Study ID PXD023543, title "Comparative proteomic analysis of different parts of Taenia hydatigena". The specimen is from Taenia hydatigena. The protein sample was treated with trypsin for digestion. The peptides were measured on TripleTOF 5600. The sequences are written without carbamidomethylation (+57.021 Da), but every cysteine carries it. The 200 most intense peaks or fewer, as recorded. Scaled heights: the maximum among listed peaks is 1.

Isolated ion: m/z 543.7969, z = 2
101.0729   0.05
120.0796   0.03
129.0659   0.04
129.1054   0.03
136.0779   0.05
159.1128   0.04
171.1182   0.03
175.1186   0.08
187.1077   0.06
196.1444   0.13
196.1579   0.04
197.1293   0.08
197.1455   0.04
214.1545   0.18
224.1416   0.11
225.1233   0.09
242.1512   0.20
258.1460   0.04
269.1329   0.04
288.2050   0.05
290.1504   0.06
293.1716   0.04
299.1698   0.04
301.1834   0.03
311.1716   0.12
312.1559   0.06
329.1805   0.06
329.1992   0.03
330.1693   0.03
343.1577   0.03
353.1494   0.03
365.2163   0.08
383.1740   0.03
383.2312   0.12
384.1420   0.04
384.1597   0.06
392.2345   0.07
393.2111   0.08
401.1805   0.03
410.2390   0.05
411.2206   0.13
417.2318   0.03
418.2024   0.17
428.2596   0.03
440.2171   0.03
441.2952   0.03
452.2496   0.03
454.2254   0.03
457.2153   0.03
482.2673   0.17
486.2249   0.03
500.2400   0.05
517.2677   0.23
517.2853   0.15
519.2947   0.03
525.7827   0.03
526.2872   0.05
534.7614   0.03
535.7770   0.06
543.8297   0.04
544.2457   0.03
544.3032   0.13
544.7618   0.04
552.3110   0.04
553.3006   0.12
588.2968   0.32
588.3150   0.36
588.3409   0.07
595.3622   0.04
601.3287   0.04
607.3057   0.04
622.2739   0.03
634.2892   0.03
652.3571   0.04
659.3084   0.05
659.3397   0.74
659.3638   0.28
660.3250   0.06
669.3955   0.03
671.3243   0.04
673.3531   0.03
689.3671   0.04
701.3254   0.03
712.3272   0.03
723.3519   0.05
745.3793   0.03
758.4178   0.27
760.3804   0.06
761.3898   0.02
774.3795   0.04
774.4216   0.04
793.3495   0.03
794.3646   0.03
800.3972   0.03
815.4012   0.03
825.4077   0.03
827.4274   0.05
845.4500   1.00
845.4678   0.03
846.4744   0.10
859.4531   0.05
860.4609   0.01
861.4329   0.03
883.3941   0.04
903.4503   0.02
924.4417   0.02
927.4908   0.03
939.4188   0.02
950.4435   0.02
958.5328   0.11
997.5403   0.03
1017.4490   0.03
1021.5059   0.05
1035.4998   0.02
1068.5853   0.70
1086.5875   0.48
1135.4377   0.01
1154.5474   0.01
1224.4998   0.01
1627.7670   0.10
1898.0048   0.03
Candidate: QLSVAAVQDR
Match confidence: 0.99
PTMs: none | Formula: C45H79N15O16 | Matched intensity: 52% | Bond coverage: 9 of 9 | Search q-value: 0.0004 | Precursor neutral mass: 1085.579 Da | Order taken from the database: none
Fragment matches: 175.12 is y1; 290.15 is y2; 418.20 is y3; 517.27 is y4; 588.32 is y5; 659.34 is y6; 758.42 is y7; 845.45 is y8; 958.53 is y9; 242.15 is b2; 329.18 is b3; 428.26 is b4; 669.40 is b7; 401.18 is y3-NH3; 500.24 is y4-NH3; 827.43 is y8-H2O; 224.14 is b2-H2O; 225.12 is b2-NH3; 311.17 is b3-H2O; 312.16 is b3-NH3; 410.24 is b4-H2O; 411.22 is b4-NH3; 482.27 is b5-NH3; 552.31 is b6-H2O; 553.30 is b6-NH3; 652.36 is b7-NH3; 101.07 is a1; 214.15 is a2; 301.18 is a3; 1086.59 is prec; 159.11 is int. SV-CO; 187.11 is int. SV; 258.15 is int. SVA; 299.17 is int. AVQ